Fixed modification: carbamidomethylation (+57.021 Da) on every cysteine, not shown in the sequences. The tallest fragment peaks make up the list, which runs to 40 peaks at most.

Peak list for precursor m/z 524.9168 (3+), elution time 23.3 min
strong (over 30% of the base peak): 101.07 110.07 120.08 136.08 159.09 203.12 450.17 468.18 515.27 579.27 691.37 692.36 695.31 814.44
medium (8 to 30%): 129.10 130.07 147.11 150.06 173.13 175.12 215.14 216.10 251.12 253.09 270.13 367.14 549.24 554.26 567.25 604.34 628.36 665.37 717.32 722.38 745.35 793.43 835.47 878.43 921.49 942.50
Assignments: 175.12 = y1 +R | 579.27 = y4 +AM[Oxidation]W | 692.36 = y5 +L | 878.43 = y6 +W | 253.09 = b2 +HD | 367.14 = b3 +N | 468.18 = b4 +T | 567.25 = b5 +V | 695.31 = b6 +Q | 515.27 = y4-CH4SO | 628.36 = y5-CH4SO | 814.44 = y6-CH4SO | 942.50 = y7-CH4SO | 450.17 = b4-H2O | 549.24 = b5-H2O | 216.10 = int NT | 101.07 = immonium Q | 110.07 = immonium H | 159.09 = immonium W
Candidate: HDNTVQWLAM[Oxidation]WR
How sure: 0.98
Chemical formula: C70H101N21O19S
Theoretical neutral mass: 1571.7303 Da
Intensity explained: 59%
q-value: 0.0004
Protein: DNA topoisomerase 1 (TOP1, P04786)

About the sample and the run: Species sampled: Saccharomyces cerevisiae. Enzymatic digestion was performed using trypsin. The measurements were made on Orbitrap Exploris 480.